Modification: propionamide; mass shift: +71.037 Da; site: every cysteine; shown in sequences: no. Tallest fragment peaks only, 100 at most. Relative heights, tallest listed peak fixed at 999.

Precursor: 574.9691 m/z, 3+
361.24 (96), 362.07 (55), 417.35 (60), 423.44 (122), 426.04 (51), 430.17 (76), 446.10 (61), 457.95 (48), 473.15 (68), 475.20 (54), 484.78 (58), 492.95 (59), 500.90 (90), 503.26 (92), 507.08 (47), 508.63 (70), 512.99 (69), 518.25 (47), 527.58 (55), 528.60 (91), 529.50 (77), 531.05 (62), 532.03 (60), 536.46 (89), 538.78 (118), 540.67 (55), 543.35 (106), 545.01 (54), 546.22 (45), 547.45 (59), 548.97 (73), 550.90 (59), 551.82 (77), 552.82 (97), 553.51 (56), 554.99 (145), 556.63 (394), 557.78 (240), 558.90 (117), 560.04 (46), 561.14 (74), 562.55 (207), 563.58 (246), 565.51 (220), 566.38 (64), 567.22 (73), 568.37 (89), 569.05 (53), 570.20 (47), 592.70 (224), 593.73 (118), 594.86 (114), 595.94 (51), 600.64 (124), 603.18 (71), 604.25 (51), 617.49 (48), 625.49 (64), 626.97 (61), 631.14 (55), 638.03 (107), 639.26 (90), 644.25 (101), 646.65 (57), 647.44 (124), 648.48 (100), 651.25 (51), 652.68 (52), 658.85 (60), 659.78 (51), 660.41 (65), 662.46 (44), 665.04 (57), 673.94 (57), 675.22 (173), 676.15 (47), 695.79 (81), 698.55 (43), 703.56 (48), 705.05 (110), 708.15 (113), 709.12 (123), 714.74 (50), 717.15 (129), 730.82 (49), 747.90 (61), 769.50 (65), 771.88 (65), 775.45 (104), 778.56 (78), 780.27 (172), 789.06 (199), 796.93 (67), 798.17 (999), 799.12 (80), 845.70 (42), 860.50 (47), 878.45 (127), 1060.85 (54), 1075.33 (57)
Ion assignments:
361.24	y3 +TLK
423.44	y7 2+
538.78	y9 2+ +TE
647.44	y11 2+ +AF
705.05	y12 2+ +D
798.17	y14 2+ +GE
430.17	b4
878.45	b8
789.06	b14 2+ or y14-H2O 2+
Likeliest peptide: KGEDAFTEKLNETLK
Posterior probability: 99%
Close rivals: none
Mass error: +1.1 ppm | Intensity explained: 20% | Bond coverage: 6 of 14 | Precursor neutral mass: 1721.885 Da

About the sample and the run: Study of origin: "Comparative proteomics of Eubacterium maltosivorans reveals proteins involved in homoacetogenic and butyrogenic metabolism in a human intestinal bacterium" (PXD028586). This sample is of Eubacterium maltosivorans origin. Conditions of this sample: material: cells; time: late exponential phase. The digesting enzyme was trypsin. How were the spectra acquired? On LTQ Orbitrap, using CID. Fragment m/z values are accurate only to about 0.5.